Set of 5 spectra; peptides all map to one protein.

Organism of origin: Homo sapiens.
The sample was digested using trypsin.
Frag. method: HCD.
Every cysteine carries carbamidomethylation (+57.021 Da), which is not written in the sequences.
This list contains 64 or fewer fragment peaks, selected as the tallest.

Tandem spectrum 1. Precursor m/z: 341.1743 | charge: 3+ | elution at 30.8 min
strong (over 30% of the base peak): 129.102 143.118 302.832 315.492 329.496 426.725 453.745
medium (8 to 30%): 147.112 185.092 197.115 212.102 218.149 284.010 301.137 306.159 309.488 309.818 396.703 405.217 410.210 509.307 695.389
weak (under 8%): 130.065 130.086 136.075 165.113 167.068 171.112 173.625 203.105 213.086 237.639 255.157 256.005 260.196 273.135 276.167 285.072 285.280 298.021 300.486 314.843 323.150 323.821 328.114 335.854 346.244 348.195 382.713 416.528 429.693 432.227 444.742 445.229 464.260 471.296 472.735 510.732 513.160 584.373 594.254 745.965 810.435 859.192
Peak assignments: 129.10 y1-H2O, 130.09 y1-NH3, 136.08 imm. Y, 147.11 y1, 165.11 y3-NH3++, 173.63 y3++, 185.09 a2, 213.09 b2, 218.15 y2, 255.16 y4++, 302.83 y7+++, 346.24 y3, 348.20 y5++, 396.70 y6-NH3++, 405.22 y6++, 429.69 b7-NH3++, 445.23 y7-NH3++, 453.75 y7++, 509.31 y4, 695.39 y5
Peptide call: DPNWYKAK
ID confidence: 0.99

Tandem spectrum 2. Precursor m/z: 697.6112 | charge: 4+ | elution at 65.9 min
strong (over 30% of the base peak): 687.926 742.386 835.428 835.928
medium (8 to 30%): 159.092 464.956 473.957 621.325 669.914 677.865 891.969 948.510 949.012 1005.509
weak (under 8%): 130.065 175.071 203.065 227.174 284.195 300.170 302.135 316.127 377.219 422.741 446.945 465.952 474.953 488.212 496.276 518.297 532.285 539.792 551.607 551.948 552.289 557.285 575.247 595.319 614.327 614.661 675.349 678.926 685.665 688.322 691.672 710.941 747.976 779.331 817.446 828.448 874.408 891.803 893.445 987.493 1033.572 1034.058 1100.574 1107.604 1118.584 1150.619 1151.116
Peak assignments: 159.09 imm. W, 175.07 a2, 203.07 b2, 227.17 int IL, 284.20 int GIL, 300.17 int LW, 302.14 b3, 316.13 int WE, 422.74 y7++, 488.21 b4, 496.28 y8++, 532.29 y4, 539.79 y9++, 557.29 y13+++, 575.25 b5, 614.33 y5-NH3, 621.33 y10++, 677.87 y11++, 742.39 y12++, 779.33 b7, 835.43 y13++, 835.93 y13++ iso1, 874.41 b8-H2O, 891.97 y14++, 948.51 y15++, 949.01 y15++ iso1, 987.49 b9-H2O, 1005.51 b9, 1033.57 y17++, 1100.57 b10-H2O, 1118.58 b10, 1150.62 y19++, 1151.12 y19++ iso1
Peptide call: SDVWSFGILLWEIYSFGRVPYPR
ID confidence: 0.99

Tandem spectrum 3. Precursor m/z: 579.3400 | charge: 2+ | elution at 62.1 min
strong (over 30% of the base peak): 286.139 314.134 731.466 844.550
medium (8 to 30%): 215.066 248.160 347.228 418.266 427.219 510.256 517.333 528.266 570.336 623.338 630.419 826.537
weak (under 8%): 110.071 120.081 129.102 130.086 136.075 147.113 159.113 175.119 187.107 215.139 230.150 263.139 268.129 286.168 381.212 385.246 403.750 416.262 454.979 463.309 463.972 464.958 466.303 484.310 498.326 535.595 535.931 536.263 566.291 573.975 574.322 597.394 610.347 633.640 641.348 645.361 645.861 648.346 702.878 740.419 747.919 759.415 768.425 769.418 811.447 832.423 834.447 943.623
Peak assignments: 129.10 y1-H2O, 130.09 y1-NH3, 147.11 y1, 215.07 b2, 215.14 int LT, 230.15 y2-H2O, 248.16 y2, 286.14 a3, 314.13 b3, 347.23 y3, 385.25 int TIVA, 418.27 y4, 427.22 b4, 463.31 y9-H2O++, 510.26 b5-H2O, 517.33 y5, 528.27 b5, 570.34 p-H2O++, 623.34 b6-H2O, 630.42 y6, 641.35 b6, 731.47 y7, 740.42 b7, 826.54 y8-H2O, 844.55 y8, 943.62 y9
Peptide call: [Acetyl]-GDVLTIVAVTK
ID confidence: 0.99

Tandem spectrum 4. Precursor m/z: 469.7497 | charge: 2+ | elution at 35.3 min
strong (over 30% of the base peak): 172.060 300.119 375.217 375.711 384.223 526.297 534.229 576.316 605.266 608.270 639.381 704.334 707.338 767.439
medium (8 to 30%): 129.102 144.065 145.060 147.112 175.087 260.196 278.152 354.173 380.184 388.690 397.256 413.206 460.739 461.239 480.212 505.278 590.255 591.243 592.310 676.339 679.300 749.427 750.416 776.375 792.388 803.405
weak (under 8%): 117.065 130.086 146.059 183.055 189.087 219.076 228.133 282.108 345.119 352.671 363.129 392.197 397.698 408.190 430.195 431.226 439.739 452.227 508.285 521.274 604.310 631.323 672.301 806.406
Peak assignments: 129.10 y1-H2O, 130.09 y1-NH3, 144.07 a1, 147.11 y1, 172.06 b1, 260.20 y2, 282.11 b2-H2O, 300.12 b2, 375.22 y6-H2O++, 375.71 y6-NH3++, 384.22 y6++, 397.26 y3, 413.21 b3, 460.74 p-H2O++, 461.24 p-NH3++, 508.29 y4-H2O, 526.30 y4, 639.38 y5, 679.30 b5, 749.43 y6-H2O, 750.42 y6-NH3, 767.44 y6, 792.39 b6
Peptide call: [Acetyl]-EQLEHIK
ID confidence: 0.99

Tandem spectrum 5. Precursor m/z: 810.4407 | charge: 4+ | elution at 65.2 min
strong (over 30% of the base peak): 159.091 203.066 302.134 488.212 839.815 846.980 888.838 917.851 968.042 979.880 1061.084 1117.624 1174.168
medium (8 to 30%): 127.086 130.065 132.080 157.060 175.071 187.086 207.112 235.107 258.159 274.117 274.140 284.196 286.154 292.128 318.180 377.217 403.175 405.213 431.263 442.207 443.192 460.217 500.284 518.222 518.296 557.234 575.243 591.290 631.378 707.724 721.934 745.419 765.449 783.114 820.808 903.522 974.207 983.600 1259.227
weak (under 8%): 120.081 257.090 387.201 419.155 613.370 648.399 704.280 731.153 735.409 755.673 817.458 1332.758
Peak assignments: 120.08 imm. F, 159.09 imm. W, 175.07 a2, 203.07 b2, 207.11 int SF-CO, 235.11 int SF, 258.16 int VW-CO, 274.12 int WS, 274.14 a3, 284.20 int GIL, 286.15 int VW, 292.13 int SFG, 302.13 b3, 318.18 int FGI, 405.21 int SFGI, 431.26 int FGIL, 460.22 a4, 488.21 b4, 557.23 b5-H2O, 575.24 b5, 648.40 y11++, 707.72 y17+++, 721.93 y12++, 745.42 y18+++, 765.45 y13++, 783.11 y19+++, 820.81 y20+++, 839.82 y21+++, 846.98 y14++, 888.84 y22+++, 903.52 y15++, 917.85 y23+++, 968.04 y16++, 979.88 y24+++, 983.60 y8, 1061.08 y17++, 1117.62 y18++, 1174.17 y19++, 1259.23 y21++, 1332.76 y22++
Peptide call: SDVWSFGILLWEIYSFGRVPYPRIPLK
ID confidence: 0.99

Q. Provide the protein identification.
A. Tyrosine-protein kinase CSK (CSK, P41240).

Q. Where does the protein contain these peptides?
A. GDVLTIVAVTK (33-43), DPNWYKAK (44-51), SDVWSFGILLWEIYSFGRVPYPR (367-389), SDVWSFGILLWEIYSFGRVPYPRIPLK (367-393), EQLEHIK (438-444).

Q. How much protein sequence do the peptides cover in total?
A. 53 of 450 residues covered (12%).